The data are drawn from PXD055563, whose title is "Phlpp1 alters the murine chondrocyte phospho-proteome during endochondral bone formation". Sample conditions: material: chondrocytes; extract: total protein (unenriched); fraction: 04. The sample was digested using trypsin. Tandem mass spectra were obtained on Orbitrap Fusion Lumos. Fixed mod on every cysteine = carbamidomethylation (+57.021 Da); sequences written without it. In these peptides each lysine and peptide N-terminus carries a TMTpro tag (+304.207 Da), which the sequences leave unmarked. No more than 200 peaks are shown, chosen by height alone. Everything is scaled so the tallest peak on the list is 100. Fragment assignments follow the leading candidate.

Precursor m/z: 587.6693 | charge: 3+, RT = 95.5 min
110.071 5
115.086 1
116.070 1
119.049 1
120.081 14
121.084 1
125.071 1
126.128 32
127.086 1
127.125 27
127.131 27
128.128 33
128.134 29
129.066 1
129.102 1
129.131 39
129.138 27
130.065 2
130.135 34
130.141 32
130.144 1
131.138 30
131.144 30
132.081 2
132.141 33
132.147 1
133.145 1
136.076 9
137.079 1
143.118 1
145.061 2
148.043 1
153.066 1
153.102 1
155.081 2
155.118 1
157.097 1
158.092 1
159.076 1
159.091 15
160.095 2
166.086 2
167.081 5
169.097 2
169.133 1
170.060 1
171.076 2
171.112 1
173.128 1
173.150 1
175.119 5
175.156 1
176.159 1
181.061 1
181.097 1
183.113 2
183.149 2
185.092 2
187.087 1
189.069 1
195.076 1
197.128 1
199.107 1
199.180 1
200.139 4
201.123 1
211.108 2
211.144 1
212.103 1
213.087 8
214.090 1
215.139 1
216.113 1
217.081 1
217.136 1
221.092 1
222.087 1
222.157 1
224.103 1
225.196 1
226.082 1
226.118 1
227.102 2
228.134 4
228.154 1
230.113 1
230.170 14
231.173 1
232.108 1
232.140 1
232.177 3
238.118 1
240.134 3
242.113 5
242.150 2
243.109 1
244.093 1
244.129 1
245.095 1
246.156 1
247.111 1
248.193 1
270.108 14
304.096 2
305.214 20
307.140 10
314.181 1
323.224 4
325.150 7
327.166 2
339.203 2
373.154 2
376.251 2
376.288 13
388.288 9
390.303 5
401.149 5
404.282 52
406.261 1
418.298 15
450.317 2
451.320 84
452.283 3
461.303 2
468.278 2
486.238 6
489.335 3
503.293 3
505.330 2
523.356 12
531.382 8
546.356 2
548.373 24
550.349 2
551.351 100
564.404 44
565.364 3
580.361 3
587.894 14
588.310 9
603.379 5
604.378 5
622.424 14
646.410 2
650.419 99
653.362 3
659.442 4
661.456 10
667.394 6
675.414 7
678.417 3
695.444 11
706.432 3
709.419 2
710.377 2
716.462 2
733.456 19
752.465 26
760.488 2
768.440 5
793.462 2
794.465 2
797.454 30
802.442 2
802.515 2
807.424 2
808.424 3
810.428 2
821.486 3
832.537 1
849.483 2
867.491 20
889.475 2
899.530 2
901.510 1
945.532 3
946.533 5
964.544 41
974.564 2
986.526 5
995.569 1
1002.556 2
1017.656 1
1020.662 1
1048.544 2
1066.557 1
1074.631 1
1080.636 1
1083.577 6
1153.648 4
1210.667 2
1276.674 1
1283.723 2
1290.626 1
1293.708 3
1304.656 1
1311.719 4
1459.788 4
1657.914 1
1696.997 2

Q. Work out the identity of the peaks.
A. y1 +K at 451.320; y2 +L at 564.404; y3 +M at 695.444; y4 +G at 752.465; y5 +N[+0.9840] at 867.491; y6 +P at 964.544; b1 +V at 404.282; b2 +F at 551.351; b3 +V at 650.419; b4 +M[+15.9949] at 797.454; b7 +PN[+0.9840]G at 1066.557; y3-NH3 at 678.417; b4-CH4SO at 733.456; b6-CH4SO at 945.532; b7-CH4SO at 1002.556; b7-H2O at 1048.544; a1 at 376.288; a2 at 523.356; a3 at 622.424; internal-PN[+0.9840]-CO at 185.092; internal-GM at 189.069; internal-PN[+0.9840] at 213.087; internal-M[+15.9949]P at 245.095; internal-VM[+15.9949] at 247.111; internal-PN[+0.9840]G at 270.108; internal-N[+0.9840]GM at 304.096; internal-PN[+0.9840]GM at 401.149; imm F at 120.081; whole tag at 305.214; tag reporter at 126.128; tag reporter at 127.125; tag reporter at 127.131; tag reporter at 128.128; tag reporter at 128.134; tag reporter at 129.131; tag reporter at 129.138; tag reporter at 130.135; tag reporter at 130.141; tag reporter at 130.144; tag reporter at 131.138; tag reporter at 131.144; tag reporter at 132.141; tag reporter at 132.147; tag reporter at 133.145; imm F M+1 at 121.084; internal-PN[+0.9840] M+1 at 214.090

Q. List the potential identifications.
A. VFVM[+15.9949]PN[+0.9840]GMLK, probability 0.99

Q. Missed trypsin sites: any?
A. None were missed.

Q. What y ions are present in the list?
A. y1, y2, y3, y4, y5 and y6.